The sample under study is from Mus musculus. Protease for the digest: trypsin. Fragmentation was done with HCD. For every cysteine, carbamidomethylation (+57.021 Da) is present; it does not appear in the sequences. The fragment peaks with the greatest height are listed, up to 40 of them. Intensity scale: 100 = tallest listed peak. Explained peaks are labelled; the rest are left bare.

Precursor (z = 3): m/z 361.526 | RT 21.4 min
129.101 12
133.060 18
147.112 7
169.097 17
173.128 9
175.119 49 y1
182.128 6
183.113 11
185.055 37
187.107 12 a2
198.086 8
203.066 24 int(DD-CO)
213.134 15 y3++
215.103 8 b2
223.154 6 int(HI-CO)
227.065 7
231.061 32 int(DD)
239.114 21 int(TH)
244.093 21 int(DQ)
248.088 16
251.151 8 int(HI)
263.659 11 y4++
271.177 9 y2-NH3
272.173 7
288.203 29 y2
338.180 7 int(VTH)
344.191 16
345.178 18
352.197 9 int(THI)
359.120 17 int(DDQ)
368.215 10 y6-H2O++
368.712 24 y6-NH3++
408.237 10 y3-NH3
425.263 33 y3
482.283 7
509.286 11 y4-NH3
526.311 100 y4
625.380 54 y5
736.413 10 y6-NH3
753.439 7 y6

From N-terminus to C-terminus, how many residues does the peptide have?
A total of 9 residues.

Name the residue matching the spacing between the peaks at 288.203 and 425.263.
The spacing comes out at 137.060. That corresponds to histidine (H), residue mass 137.059.

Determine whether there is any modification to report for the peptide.
Negative.

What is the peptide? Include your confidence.
VDDQVTHIR (confidence 99%)

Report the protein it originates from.
Tyrosine-protein phosphatase non-receptor type 6 (Ptpn6, P29351), residues 45 to 53.

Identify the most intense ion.
What appears at m/z 526.311 is y4, namely the last 4 residues (THIR), charge 1+.

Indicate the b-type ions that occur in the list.
b2.